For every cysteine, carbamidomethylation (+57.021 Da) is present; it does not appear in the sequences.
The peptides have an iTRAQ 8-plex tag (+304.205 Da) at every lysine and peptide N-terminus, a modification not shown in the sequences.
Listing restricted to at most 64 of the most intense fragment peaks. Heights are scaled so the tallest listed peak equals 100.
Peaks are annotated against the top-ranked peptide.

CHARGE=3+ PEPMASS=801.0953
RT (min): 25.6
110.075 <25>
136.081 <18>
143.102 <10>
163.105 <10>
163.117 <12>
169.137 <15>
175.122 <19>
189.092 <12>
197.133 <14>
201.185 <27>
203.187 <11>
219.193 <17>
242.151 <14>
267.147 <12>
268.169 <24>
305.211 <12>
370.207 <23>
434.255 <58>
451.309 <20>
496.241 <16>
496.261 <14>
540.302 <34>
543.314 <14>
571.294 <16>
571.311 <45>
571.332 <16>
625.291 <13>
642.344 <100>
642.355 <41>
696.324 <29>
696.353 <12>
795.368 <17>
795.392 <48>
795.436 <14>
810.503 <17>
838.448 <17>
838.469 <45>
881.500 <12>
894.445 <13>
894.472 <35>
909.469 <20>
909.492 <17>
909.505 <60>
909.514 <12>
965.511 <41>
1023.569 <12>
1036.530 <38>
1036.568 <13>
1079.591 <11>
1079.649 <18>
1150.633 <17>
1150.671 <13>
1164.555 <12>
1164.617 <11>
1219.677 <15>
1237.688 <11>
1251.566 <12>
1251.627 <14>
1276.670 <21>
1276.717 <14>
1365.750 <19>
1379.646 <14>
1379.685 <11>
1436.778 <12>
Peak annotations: y1 +R (175.122) | y4 +SYA (496.261) | y5 +E (625.291) | y6 +A (696.324) | y7 +V (795.392) | y8 +V (894.472) | y9 +A (965.511) | y10 +A (1036.530) | y12 +GA (1164.617) | y13 +S (1251.627) | y15 +GA (1379.685) | b1 +E (434.255) | b2 +H (571.311) | b3 +A (642.355) | b4(2+) +P (370.207) | b5 +V (838.469) | b6 +A (909.505) | b8(2+) +LG (540.302) | b9 +A (1150.671) | b10 +S (1237.688) | b12 +GA (1365.750) | b13 +A (1436.778) | b10-H2O (1219.677) | b11-H2O (1276.717) | a2 (543.314) | p-NH3(3+) (795.436) | internal ALG (242.151) | whole tag (305.211)
Sequence: EHAPVALGASGAAAVVAESYAR [0.99]
Mods: only the fixed ones; Chemical formula: C98[13C]7H169N30[15N]O33; Share of listed intensity explained: 53%; Bonds covered: 18 of 21; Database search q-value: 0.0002; Observed mass: 2400.264 Da

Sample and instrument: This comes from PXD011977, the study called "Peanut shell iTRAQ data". The biological source of the sample is Arachis hypogaea. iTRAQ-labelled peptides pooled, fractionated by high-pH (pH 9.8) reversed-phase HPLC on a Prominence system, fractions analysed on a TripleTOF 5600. Recorded for this sample: run type: fraction series; material: shell; extract: high-pH reversed-phase peptide fraction; itraq channels: mixed treatment conditions. Proteins were cut into peptides with trypsin. Which instrument? TripleTOF 5600.